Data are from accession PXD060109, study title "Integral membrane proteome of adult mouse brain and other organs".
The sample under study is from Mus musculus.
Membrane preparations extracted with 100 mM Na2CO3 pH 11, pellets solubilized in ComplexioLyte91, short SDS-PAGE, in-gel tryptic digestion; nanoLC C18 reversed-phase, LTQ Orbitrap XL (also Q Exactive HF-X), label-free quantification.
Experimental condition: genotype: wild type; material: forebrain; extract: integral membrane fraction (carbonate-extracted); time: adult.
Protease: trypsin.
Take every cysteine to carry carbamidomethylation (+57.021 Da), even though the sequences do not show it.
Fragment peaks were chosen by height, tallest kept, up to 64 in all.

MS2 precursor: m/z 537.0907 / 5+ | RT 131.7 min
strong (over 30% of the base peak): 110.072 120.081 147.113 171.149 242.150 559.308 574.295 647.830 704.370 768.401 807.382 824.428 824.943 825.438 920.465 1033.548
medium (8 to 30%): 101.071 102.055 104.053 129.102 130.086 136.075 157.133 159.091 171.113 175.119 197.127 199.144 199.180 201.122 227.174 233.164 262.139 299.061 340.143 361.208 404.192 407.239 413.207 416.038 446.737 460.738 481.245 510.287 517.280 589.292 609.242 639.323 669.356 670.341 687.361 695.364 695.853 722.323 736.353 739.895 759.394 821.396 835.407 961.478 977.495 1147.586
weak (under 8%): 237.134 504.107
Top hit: VVAHMPGDIIIGALFSVHHQPTVDK (99%)
PTMs: none
Molecular formula: C122H193N33O33S
Calculated monoisotopic mass: 2680.4159 Da
Precursor error: +0.4 ppm
From protein: Metabotropic glutamate receptor 5 (Grm5, Q3UVX5)
Precursor neutral mass: 2680.417 Da
Order not shown by the fragments: A3-H4, M5-D8, S16-V17, P21-T22
What each peak is: immonium Q (101.071), immonium M (104.053), immonium H (110.072), immonium F (120.081), y1-H2O (129.102), y1-NH3 (130.086), y1 (147.113), int(VA) (171.113), a2 (171.149), b2 (199.144), int(II-CO) (199.180), int(TV) (201.122), int(II) (227.174), int(VH) (237.134), int(IGA) (242.150), y2 (262.139), int(AHM) (340.143), y3 (361.208), b8(2+) (404.192), b4 (407.239), b9(2+) (460.738), y8(2+) (481.245), b10(2+) (517.280), y5 (559.308), y10(2+) (574.295), y11-NH3(2+) (639.323), y11(2+) (647.830), y6-H2O (669.356), y6-NH3 (670.341), y6 (687.361), y12-H2O(2+) (695.364), y12-NH3(2+) (695.853), y12(2+) (704.370), y13(2+) (739.895), y14-H2O(2+) (759.394), y14(2+) (768.401), b8 (807.382), y7 (824.428), y15(2+) (824.943), y15(2+) isotope (825.438), b9 (920.465), y8 (961.478), b10 (1033.548), y10 (1147.586)